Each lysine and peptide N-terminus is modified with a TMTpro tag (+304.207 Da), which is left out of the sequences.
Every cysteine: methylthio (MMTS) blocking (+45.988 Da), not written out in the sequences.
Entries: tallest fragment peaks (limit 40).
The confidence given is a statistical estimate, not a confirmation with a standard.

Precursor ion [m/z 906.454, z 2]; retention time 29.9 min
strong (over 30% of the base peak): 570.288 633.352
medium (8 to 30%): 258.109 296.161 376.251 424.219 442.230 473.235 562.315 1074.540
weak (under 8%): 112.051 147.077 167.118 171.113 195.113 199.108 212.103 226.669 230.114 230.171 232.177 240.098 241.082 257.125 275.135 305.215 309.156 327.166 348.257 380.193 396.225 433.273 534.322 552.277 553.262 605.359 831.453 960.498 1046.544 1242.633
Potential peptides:
1) AGEAPTENPAPPTQQ (prob. 99%)
Mods: only the fixed ones | Backbone bonds with an ion: 11 of 14 | Protein match: Y-box-binding protein 3 (YBX3, P16989) | Species: Homo sapiens | Neutral mass: 1810.893 Da | Cleavage: one end was not made by the enzyme | Residues whose order the peaks leave open: P5-T6, P9-A10, P12-T13
Marked peaks: y1 147.077, int PP-CO 167.118, int PT-CO 171.113, int PP 195.113, int PT 199.108, int NP 212.103, int TQ 230.114, y2-H2O 257.125, y2-NH3 258.109, y2 275.135, int PPT 296.161, cleaved tag 305.215, int PTQ-H2O 309.156, int PTQ 327.166, a1 348.257, b1 376.251, int NPAP 380.193, int PPTQ 424.219, b2 433.273, y4 473.235, a3 534.322, y5-H2O 552.277, y5-NH3 553.262, b3 562.315, y5 570.288, a4 605.359, b4 633.352, b6 831.453, b7 960.498, a8 1046.544, b8 1074.540, b10 1242.633

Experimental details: The biological source of the sample is Homo sapiens. Recorded for this sample: strain: LNCaP; material: nuclear lysate. The sample was digested using trypsin. Peptides were fragmented with HCD and the spectra were recorded on Orbitrap Exploris 480.